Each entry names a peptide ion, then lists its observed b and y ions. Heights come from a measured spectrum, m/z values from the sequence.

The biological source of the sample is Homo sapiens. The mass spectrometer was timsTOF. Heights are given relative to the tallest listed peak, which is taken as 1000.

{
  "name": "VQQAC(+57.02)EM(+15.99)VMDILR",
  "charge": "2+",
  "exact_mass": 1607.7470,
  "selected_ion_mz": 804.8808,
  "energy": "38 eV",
  "m_z": [228.1343, 288.2030, 356.1928, 401.2871, 427.2299, 516.3140, 587.2606, 647.3545, 716.3032, 746.4229, 863.3386, 893.4583, 962.4070, 1022.5009, 1093.4475, 1182.5316, 1208.4745, 1253.5687, 1321.5585, 1381.6272],
  "intensity": [723, 408, 502, 1000, 854, 534, 162, 833, 178, 372, 450, 377, 361, 209, 382, 220, 173, 523, 126, 372],
  "ion": ["b2", "y2", "b3", "y3", "b4", "y4", "b5", "y5", "b6", "y6", "b7", "y7", "b8", "y8", "b9", "y9", "b10", "y10", "b11", "y11"]
}

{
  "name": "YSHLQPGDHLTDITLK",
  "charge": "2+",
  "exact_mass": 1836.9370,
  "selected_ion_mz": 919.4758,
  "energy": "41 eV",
  "m_z": [388.1616, 474.3286, 501.2456, 629.3042, 783.3784, 940.5462, 1209.6473, 1337.7059, 1450.7900, 1477.7070],
  "intensity": [597, 655, 277, 1000, 269, 395, 210, 529, 202, 328],
  "ion": ["b3", "y4", "b4", "b5", "b7", "y8", "y11", "y12", "y13", "b13"]
}

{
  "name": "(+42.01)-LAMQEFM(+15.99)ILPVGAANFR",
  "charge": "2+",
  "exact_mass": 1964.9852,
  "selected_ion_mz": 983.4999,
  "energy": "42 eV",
  "m_z": [322.1874, 358.1795, 436.2303, 486.2381, 507.2674, 578.3045, 615.2807, 635.3260, 734.3944, 762.3491, 831.4471, 909.3845, 944.5312, 1022.4686, 1057.6152, 1135.5526, 1204.6506, 1331.6738, 1351.7191, 1388.6953, 1480.7617],
  "intensity": [281, 111, 319, 417, 119, 179, 736, 549, 136, 340, 1000, 238, 319, 179, 196, 247, 608, 268, 217, 345, 277],
  "ion": ["y2", "b3", "y3", "b4", "y4", "y5", "b5", "y6", "y7", "b6", "y8", "b7", "y9", "b8", "y10", "b9", "y11", "b11", "y12", "b12", "y13"]
}

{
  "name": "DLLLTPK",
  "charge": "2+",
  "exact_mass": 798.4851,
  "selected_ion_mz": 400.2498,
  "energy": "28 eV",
  "m_z": [229.1183, 244.1656, 342.2024, 345.2133, 458.2973, 571.3813, 684.4655],
  "intensity": [205, 947, 328, 721, 402, 1000, 152],
  "ion": ["b2", "y2", "b3", "y3", "y4", "y5", "y6"]
}

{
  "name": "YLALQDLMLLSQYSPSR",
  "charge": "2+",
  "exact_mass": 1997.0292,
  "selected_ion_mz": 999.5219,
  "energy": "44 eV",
  "m_z": [348.1918, 359.2037, 446.2358, 461.2758, 589.3344, 609.2991, 704.3614, 737.3577, 817.4454, 824.3897, 937.4738, 948.4859, 1050.5579, 1061.5699, 1174.6541, 1181.5983, 1261.6860, 1294.6824, 1409.7094, 1537.7679, 1639.8400, 1650.8519],
  "intensity": [432, 793, 1000, 396, 793, 436, 449, 181, 401, 432, 617, 211, 220, 247, 167, 225, 154, 216, 119, 150, 238, 282],
  "ion": ["b3", "y3", "y4", "b4", "b5", "y5", "b6", "y6", "b7", "y7", "y8", "b8", "y9", "b9", "b10", "y10", "b11", "y11", "y12", "y13", "b14", "y14"]
}

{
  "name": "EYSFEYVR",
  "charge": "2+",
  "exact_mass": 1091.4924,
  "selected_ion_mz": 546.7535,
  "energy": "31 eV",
  "m_z": [274.1874, 293.1132, 437.2507, 527.2136, 566.2933, 713.3617, 800.3937, 918.3880, 963.4570],
  "intensity": [492, 246, 417, 347, 1000, 312, 890, 281, 186],
  "ion": ["y2", "b2", "y3", "b4", "y4", "y5", "y6", "b7", "y7"]
}

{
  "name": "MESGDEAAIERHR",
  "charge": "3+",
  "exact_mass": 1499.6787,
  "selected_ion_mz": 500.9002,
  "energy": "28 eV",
  "m_z": [312.1779, 355.7065, 405.1439, 426.7436, 491.2649, 520.1708, 548.7783, 597.3216, 649.2134, 663.7908, 710.4056, 791.2876, 852.4799, 981.5225, 1096.5494, 1189.5154],
  "intensity": [287, 58, 22, 66, 33, 58, 46, 20, 32, 29, 31, 1000, 17, 15, 21, 23],
  "ion": ["y2", "y5++", "b4", "y7++", "y8++", "b5", "y9++", "y4", "b6", "b12++", "y5", "b8", "y7", "y8", "y9", "b11"]
}